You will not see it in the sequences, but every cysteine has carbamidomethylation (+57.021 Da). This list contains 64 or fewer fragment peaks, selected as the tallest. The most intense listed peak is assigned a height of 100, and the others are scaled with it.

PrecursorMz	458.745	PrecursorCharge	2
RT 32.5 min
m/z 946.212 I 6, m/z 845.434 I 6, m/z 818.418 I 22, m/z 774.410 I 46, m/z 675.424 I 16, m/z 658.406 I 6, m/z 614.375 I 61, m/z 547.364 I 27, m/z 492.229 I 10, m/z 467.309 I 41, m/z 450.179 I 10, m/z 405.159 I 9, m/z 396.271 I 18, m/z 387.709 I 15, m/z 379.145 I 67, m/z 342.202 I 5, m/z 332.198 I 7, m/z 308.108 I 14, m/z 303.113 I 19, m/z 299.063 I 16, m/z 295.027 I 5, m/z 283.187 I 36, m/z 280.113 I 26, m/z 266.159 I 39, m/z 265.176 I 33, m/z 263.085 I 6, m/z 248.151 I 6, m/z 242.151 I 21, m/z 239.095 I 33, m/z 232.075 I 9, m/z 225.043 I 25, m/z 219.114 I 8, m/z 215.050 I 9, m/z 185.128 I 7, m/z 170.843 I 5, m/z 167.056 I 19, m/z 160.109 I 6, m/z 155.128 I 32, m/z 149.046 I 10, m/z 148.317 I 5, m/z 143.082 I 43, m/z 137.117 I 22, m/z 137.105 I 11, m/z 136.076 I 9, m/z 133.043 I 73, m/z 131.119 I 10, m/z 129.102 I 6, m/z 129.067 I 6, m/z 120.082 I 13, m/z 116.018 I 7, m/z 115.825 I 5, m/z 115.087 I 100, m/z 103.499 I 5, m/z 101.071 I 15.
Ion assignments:
- imm. Q, 101.071
- a_2, 115.087
- imm. F, 120.082
- imm. C(cam), 133.043
- y_1-18, 137.117
- b_2, 143.082
- y_1, 155.128
- int. AI, 185.128
- int. FA, 219.114
- int. AC, 232.075
- int. IQ, 242.151
- y_2-18, 265.176
- y_2-17, 266.159
- int. CF-28, 280.113
- y_2, 283.187
- b_3, 303.113
- int. CF, 308.108
- int. FAI, 332.198
- int. ACF, 379.145
- y_6^2, 387.709
- y_3, 396.271
- b_4, 450.179
- y_4, 467.309
- int. CFAI, 492.229
- y_5, 614.375
- y_6, 774.410
Leading candidate: AACFAIQK[Label:13C(6)15N(2)]
Certainty: 99%
Modifications: a heavy SILAC label on K8
Molecular formula: C34[13C]6H65N9[15N]2O11S
Calculated mass: 915.4728 Da
Intensity explained: 72%
Bond coverage: 6 of 7
From protein: Serine palmitoyltransferase 1 (SPTLC1, O15269)
Protein's organism: Homo sapiens
Order not fixed by the main ion series: none

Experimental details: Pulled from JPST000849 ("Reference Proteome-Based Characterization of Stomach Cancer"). The sample was sourced from Homo sapiens. Conditions of this sample: strain: SNU-5; material: cells; health: stomach cancer; fraction: fraction 7. Digestion enzyme: trypsin. Fragmentation: HCD; instrument: Q Exactive.